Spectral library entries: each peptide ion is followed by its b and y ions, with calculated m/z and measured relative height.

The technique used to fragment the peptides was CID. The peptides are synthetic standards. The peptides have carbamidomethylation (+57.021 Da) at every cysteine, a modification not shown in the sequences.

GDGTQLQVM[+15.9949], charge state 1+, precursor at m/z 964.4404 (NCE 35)
[393.180,10] y3
[459.183,2] b5
[506.264,12] y4
[572.267,9] b6
[634.323,7] y5
[700.326,37] b7
[792.392,7] y7
[799.394,100] b8
[907.419,2] y8

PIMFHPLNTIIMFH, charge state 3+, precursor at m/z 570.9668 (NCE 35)
[211.144,8] b2
[303.145,4] y2
[313.660,2] b5^2
[342.185,2] b3
[362.186,3] b6^2
[418.728,10] b7^2
[434.186,5] y3
[475.749,8] b8^2
[489.253,3] b4
[526.273,11] b9^2
[543.294,21] y9^2
[547.270,25] y4
[582.815,3] b10^2
[611.824,8] y10^2
[626.312,21] b5
[639.357,11] b11^2
[660.354,7] y5
[685.358,9] y11^2
[704.878,4] b12^2
[723.365,2] b6
[750.878,100] y12^2
[761.401,5] y6
[807.420,22] y13^2
[836.449,1] b7
[875.444,14] y7
[950.492,1] b8
[1051.539,2] b9
[1085.581,9] y9
[1164.623,1] b10

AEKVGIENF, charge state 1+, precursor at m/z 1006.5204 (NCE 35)
[329.182,6] b3
[428.250,39] b4
[485.272,11] b5
[579.277,7] y5
[598.356,87] b6
[678.346,46] y6
[727.398,67] b7
[806.441,100] y7
[841.441,82] b8
[935.483,2] y8

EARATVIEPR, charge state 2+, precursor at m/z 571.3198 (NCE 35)
[175.119,6] y1
[272.172,75] y2
[357.188,2] b3
[401.214,1] y3
[428.225,1] b4
[471.280,2] y8^2
[484.264,1] b9^2
[506.799,47] y9^2
[514.298,4] y4
[529.273,2] b5
[613.367,2] y5
[628.341,2] b6
[714.414,3] y6
[741.425,12] b7
[785.452,4] y7
[870.468,100] b8
[967.521,1] b9

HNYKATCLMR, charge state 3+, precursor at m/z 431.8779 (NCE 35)
[175.119,7] y1
[252.109,15] b2
[272.137,2] b4^2
[290.141,4] y4^2
[306.159,8] y2
[307.656,10] b5^2
[340.665,9] y5^2
[358.180,4] b6^2
[376.183,3] y6^2
[415.172,11] b3
[419.243,21] y3
[440.231,7] y7^2
[494.737,1] b8^2
[521.762,24] y8^2
[543.267,8] b4
[560.257,4] b9^2
[579.274,100] y4
[614.305,1] b5
[680.322,20] y5
[751.359,19] y6
[879.454,3] y7

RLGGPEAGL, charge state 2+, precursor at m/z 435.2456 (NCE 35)
[132.102,17] y1
[189.123,50] y2
[260.160,36] y3
[270.192,7] b2
[305.669,1] b6^2
[327.214,5] b3
[341.188,15] b7^2
[369.698,99] b8^2
[384.235,6] b4
[486.256,5] y5
[543.277,4] y6
[600.299,6] y7
[610.331,65] b6
[681.368,100] b7
[738.389,83] b8